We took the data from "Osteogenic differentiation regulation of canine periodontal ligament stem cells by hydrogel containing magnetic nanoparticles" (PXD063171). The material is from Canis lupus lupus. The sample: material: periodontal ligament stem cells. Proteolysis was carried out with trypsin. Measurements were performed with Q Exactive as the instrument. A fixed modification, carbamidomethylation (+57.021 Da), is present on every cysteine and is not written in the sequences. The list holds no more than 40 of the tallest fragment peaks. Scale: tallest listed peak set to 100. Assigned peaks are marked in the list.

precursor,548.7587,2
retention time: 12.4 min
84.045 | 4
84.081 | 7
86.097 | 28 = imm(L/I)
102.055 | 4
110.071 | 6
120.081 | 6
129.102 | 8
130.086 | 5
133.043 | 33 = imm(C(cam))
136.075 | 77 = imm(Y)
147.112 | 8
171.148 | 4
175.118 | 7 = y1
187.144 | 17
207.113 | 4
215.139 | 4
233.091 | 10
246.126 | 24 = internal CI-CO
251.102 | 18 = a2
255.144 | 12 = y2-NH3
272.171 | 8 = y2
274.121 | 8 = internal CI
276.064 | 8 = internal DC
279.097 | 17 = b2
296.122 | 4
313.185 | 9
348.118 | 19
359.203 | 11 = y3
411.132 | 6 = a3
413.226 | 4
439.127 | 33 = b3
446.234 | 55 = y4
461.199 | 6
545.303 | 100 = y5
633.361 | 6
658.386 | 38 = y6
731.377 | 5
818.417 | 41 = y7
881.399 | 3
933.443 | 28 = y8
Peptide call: YDCIVSSPR
Match probability: 99%
Modified residues: only the fixed ones; Calculated mass: 1095.5019 Da; Bonds covered: 8 of 8; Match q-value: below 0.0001; Species: Canis lupus; Precursor neutral mass: 1095.503 Da